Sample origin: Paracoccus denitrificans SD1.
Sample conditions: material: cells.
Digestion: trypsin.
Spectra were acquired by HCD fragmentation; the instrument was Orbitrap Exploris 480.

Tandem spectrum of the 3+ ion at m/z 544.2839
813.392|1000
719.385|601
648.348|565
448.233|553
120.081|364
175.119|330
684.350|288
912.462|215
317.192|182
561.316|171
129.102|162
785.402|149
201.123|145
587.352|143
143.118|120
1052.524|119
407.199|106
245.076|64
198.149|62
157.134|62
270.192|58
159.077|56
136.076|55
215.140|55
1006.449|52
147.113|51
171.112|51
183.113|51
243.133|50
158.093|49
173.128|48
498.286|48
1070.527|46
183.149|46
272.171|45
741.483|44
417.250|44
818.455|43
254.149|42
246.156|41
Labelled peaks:
  175.119 y1 +R
  246.156 y2 +A
  317.192 y3 +A
  448.233 y4 +M
  561.316 y5 +L
  648.348 y6 +S
  719.385 y7 +A
  818.455 y8 +V
  270.192 b2 +IR
  498.286 b4 +PM
  684.350 b6 +AD
  813.392 b7 +E
  407.199 b7++
  912.462 b8 +V
  1070.527 b10 +AS
  158.093 y1-NH3
  1052.524 b10-H2O
  785.402 a7
  143.118 int. VA-CO
  159.077 int. AS
  171.112 int. VA
  173.128 int. SL-CO
  183.113 int. SL-H2O
  201.123 int. SL
  245.076 int. DE
Ranked matches:
#1 IRPMADEVASLMAAR 0.99
Elemental formula: C68H119N21O21S2; Monoisotopic mass: 1629.8331 Da; Matched intensity: 80%; From protein: Uncharacterized protein (Pden_0919, A1B0I6); Location: 6-20; Observed mass: 1629.830 Da; Order taken from the database: I1-R2, P3-M4, A5-D6